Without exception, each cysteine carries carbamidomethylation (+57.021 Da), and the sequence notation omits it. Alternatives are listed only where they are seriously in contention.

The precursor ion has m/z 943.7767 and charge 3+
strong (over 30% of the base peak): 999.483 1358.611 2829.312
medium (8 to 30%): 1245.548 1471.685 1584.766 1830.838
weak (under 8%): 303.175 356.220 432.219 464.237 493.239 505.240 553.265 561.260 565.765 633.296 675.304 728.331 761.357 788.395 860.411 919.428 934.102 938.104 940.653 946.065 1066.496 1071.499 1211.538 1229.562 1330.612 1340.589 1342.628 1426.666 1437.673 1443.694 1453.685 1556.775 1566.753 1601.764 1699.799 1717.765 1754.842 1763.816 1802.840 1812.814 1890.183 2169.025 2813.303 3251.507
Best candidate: FNKDQQSAFYEILN[Deamidated]MPNLNEEQR
How sure: 0.99
Other contenders: -
Formula: C123H185N33O42S; Share of listed intensity explained: 91%; Bond coverage: 16 of 22; From protein: Immunoglobulin G-binding protein A (spa, P38507); Taxon: Staphylococcus aureus; Neutral mass: 2828.308 Da; Order not fixed by the main ion series: F1-D4, S7-A8, P16-N17, Q22-R23
Interpreted peaks: y2 = 303.175, internal-EIL = 356.220, y3 = 432.219, b4 = 505.240, internal-FYEI = 553.265, y4 = 561.260, y9++ = 565.765, b5 = 633.296, y5 = 675.304, b6 = 761.357, y6 = 788.395, b8 = 919.428, prec-NH3+++ = 938.104, y8 = 999.483, b9 = 1066.496, b10-H2O = 1211.538, b10 = 1229.562, y10 = 1245.548, a11 = 1330.612, b11-H2O = 1340.589, b11 = 1358.611, a12 = 1443.694, b12-H2O = 1453.685, b12 = 1471.685, a13 = 1556.775, b13-H2O = 1566.753, b13 = 1584.766, b14 = 1699.799, y14 = 1763.816, a15 = 1802.840, b15-H2O = 1812.814, b15 = 1830.838, prec = 2829.312

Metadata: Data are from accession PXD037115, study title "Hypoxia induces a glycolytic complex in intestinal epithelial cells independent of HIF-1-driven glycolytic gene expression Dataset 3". Derived from Homo sapiens. The study asks how hypoxia promotes glycolysis beyond HIF-1-driven transcription of glycolytic enzymes. Rate-limiting glycolytic enzymes were immunoprecipitated from Caco-2 intestinal epithelial cells kept in normoxia or hypoxia (1% O2), and their interactomes were analysed by mass spectrometry. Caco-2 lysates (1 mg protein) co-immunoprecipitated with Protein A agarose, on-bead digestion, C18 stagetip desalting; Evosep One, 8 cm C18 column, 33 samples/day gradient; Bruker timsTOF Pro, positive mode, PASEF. The sample: strain: Caco-2; material: cells. Digestion of the proteins employed trypsin. The peak lists were processed by MaxQuant, which moves fragments of known charge to their 1+ m/z.